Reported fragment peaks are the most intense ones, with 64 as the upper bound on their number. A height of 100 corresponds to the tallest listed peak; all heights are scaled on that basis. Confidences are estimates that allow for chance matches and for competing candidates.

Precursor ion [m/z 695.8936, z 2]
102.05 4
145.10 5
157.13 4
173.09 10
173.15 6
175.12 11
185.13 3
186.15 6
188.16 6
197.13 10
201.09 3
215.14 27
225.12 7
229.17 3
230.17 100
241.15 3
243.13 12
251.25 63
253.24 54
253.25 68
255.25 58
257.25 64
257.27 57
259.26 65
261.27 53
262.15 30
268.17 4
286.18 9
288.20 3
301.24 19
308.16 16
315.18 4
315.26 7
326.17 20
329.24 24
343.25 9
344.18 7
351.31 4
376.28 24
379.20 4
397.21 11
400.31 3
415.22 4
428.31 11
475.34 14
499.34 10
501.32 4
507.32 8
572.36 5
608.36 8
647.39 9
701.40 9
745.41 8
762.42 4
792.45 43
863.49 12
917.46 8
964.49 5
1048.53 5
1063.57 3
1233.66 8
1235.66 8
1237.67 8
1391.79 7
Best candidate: [TMT6plex]-IASAEVTLDSR (90%)
Elemental formula: C56[13C]4H104N15[15N]O21 | Theoretical neutral mass: 1389.7666 Da | Cleavages seen: 6 of 10 | Protein's organism: Mytilus galloprovincialis
Marked peaks:
mz,ion
102.05,immonium E
175.12,y1
230.17,cleaved tag
262.15,y2
315.26,a1
343.25,b1
501.32,b3
572.36,b4
701.40,b5
1048.53,y10

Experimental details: The material is from Mytilus galloprovincialis. The study tests how two cryoprotectants, dimethyl sulfoxide and ethylene glycol, affect Mediterranean mussel oocytes, either alone with flash freezing or followed by monitored slow freezing, against seawater controls. Oocytes from four females were split into five treatments. The 20 samples were TMT-labelled and pooled, so each run holds a mix of conditions. Sample conditions: material: oocytes; multiplexed conditions: seawater control, DMSO 1.5 M, ethylene glycol 1.5 M, each cryoprotectant with flash freezing or monitored slow freezing; fraction: 3. Digest: trypsin. Recorded on LTQ Orbitrap Elite.